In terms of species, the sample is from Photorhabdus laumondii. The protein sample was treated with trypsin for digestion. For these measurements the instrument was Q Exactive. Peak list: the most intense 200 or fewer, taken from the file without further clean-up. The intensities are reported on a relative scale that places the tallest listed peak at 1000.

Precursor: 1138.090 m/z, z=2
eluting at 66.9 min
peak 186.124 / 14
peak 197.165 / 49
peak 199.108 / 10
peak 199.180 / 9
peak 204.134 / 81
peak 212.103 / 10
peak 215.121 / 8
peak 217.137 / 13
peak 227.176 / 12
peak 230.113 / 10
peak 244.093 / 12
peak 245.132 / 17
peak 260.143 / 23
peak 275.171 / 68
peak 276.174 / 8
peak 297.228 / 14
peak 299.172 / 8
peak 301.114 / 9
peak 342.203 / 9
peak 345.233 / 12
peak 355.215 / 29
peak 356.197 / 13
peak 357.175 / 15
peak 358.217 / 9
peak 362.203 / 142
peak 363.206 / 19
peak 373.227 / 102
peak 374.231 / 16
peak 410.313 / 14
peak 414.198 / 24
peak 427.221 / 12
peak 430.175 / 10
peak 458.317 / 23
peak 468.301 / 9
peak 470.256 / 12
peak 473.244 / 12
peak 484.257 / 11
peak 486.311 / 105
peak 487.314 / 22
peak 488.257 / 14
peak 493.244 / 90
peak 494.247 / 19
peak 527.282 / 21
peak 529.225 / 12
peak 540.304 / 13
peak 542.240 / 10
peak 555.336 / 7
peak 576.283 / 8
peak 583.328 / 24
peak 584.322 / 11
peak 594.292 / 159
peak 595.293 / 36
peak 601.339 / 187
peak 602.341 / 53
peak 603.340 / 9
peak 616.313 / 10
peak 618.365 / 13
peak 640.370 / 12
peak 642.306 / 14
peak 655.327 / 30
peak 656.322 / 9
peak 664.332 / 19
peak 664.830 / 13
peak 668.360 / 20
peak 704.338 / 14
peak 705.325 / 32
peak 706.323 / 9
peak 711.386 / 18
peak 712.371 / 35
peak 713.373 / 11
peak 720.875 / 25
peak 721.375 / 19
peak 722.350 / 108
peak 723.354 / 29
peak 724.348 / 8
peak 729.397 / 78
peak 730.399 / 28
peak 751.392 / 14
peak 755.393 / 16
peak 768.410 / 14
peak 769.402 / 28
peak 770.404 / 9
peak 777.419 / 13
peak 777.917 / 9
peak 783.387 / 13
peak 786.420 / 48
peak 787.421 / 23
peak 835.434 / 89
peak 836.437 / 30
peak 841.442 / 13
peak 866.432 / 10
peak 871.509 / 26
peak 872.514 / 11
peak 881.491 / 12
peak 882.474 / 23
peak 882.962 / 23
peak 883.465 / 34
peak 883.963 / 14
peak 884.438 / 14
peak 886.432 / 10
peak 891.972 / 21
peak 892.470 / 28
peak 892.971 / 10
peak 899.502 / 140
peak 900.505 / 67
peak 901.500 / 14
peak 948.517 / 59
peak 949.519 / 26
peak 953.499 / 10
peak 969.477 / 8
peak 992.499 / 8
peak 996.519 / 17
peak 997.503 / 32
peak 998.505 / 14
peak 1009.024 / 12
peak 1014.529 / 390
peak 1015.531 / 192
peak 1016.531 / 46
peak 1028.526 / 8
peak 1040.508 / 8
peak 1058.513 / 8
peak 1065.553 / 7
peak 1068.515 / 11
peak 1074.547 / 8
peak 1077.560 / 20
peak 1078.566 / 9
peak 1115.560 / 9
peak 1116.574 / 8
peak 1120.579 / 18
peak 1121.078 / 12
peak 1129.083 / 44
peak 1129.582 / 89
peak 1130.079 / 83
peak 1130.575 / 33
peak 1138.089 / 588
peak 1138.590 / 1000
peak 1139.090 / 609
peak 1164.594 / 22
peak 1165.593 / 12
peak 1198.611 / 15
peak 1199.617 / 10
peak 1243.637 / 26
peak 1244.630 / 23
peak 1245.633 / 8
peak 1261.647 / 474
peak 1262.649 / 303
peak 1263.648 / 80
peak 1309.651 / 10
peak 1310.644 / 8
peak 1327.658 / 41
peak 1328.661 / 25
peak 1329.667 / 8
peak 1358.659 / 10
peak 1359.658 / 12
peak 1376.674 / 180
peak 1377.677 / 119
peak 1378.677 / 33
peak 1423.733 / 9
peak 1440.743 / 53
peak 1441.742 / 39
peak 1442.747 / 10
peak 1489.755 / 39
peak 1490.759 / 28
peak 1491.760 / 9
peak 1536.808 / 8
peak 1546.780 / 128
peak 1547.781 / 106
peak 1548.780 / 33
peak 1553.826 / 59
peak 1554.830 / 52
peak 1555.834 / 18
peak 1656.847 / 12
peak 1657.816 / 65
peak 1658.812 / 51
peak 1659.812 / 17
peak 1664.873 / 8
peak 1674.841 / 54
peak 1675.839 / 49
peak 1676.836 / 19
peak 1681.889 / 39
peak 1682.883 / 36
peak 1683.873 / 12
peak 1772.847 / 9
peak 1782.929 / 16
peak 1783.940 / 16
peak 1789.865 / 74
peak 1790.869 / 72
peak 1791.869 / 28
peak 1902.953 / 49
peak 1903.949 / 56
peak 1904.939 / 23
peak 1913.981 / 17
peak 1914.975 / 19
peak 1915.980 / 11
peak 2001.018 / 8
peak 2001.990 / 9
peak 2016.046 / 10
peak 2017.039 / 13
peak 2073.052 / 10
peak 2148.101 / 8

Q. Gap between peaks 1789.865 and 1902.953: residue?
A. Gap 113.088: leucine or isoleucine (L/I), residue mass 113.084.

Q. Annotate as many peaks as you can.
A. y(2)-H2O 186.12, internal IL-CO 199.18, y(2) 204.13, internal QT-H2O 212.10, internal MI-CO 217.14, internal IL 227.18, internal QT 230.11, internal DQ 244.09, internal MI 245.13, b(2) 260.14, y(3) 275.17, y(3) M+1 276.17, internal QGI 299.17, internal DQG 301.11, internal ILD 342.20, a(3) 345.23, b(3)-H2O 355.22, b(3)-NH3 356.20, internal LDQ 357.18, internal MIL 358.22, y(4) 362.20, y(4) M+1 363.21, b(3) 373.23, b(3) M+1 374.23, internal LDQG 414.20, internal PSEL 427.22, a(4) 458.32, b(4)-H2O 468.30, internal ILDQ 470.26, internal MILD 473.24, b(4) 486.31, b(4) M+1 487.31, y(5) 493.24, y(5) M+1 494.25, internal PSELL 540.30, y(6)-H2O 576.28, b(5)-H2O 583.33, b(5)-H2O M+1 584.32, y(6) 594.29, y(6) M+1 595.29, b(5) 601.34, b(5) M+1 602.34, b(5) M+2 603.34, b(12)-H2O^2+ 655.33, b(12)^2+ 664.33, b(12)^2+ M+1 664.83, internal PSELLQ 668.36, y(7)-H2O 704.34, y(7)-NH3 705.33, y(7)-NH3 M+1 706.32, b(6)-H2O 711.39, b(6)-NH3 712.37, b(6)-NH3 M+1 713.37, b(13)^2+ 720.88, b(13)^2+ M+1 721.38, y(7) 722.35, y(7) M+1 723.35, y(7) M+2 724.35, b(6) 729.40, b(6) M+1 730.40, b(7)-H2O 768.41, b(14)^2+ 777.42, b(14)^2+ M+1 777.92, b(7) 786.42, b(7) M+1 787.42, y(8) 835.43, y(8) M+1 836.44, b(15)^2+ 841.44, a(8) 871.51, a(8) M+1 872.51, b(8)-H2O 881.49, b(8)-NH3 882.47, b(16)-H2O^2+ 882.96, b(16)-H2O^2+ M+1 883.47, b(16)-H2O^2+ M+2 883.96, y(17)-H2O^2+ 886.43, b(16)^2+ 891.97, b(16)^2+ M+1 892.47, b(16)^2+ M+2 892.97, b(8) 899.50, b(8) M+1 900.51, b(8) M+2 901.50, y(9) 948.52, y(9) M+1 949.52, b(18)-NH3^2+ 992.50, b(9)-H2O 996.52, b(9)-NH3 997.50, b(9)-NH3 M+1 998.51, b(9) 1014.53, b(9) M+1 1015.53, b(9) M+2 1016.53, y(10) 1077.56, y(10) M+1 1078.57, precursor-H2O^2+ 1129.08, precursor-NH3^2+ 1129.58, precursor-NH3^2+ M+1 1130.08, precursor-NH3^2+ M+2 1130.58, precursor^2+ 1138.09, precursor^2+ M+1 1138.59, precursor^2+ M+2 1139.09, y(11) 1164.59, y(11) M+1 1165.59, b(11) 1198.61, b(11) M+1 1199.62, y(12)-H2O 1243.64, y(12)-H2O M+1 1244.63, y(12)-H2O M+2 1245.63, y(12) 1261.65, y(12) M+1 1262.65, y(12) M+2 1263.65, b(12)-H2O 1309.65, b(12)-H2O M+1 1310.64, b(12) 1327.66, b(12) M+1 1328.66, b(12) M+2 1329.67, y(13)-H2O 1358.66, y(13)-NH3 1359.66, y(13) 1376.67, y(13) M+1 1377.68, y(13) M+2 1378.68, b(13) 1440.74, b(13) M+1 1441.74, b(13) M+2 1442.75, y(14) 1489.76, y(14) M+1 1490.76, y(14) M+2 1491.76, b(14)-NH3 1536.81, y(15) 1546.78, y(15) M+1 1547.78, y(15) M+2 1548.78, b(14) 1553.83, b(14) M+1 1554.83, b(14) M+2 1555.83, y(16)-NH3 1657.82, y(16)-NH3 M+1 1658.81, y(16)-NH3 M+2 1659.81, y(16) 1674.84, y(16) M+1 1675.84, y(16) M+2 1676.84, b(15) 1681.89, b(15) M+1 1682.88, b(15) M+2 1683.87, y(17)-NH3 1772.85, b(16) 1782.93, b(16) M+1 1783.94, y(17) 1789.87, y(17) M+1 1790.87, y(17) M+2 1791.87, y(18) 1902.95, y(18) M+1 1903.95, y(18) M+2 1904.94, b(17) 1913.98, b(17) M+1 1914.98, b(17) M+2 1915.98, b(18) 2001.02, b(18) M+1 2001.99, y(19) 2016.05, y(19) M+1 2017.04

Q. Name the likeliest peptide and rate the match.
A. KMILDQGIDPSELLQTMSAGK (99%)

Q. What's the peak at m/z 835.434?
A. Identity of m/z 835.434: y(8) - the last 8 residues (LQTMSAGK), charge 1+.

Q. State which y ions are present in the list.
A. y2, y3, y4, y5, y6, y7, y8, y9, y10, y11, y12, y13, y14, y15, y16, y17, y18 and y19.

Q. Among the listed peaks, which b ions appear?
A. b2, b3, b4, b5, b6, b7, b8, b9, b11, b12, b13, b14, b15, b16, b17 and b18.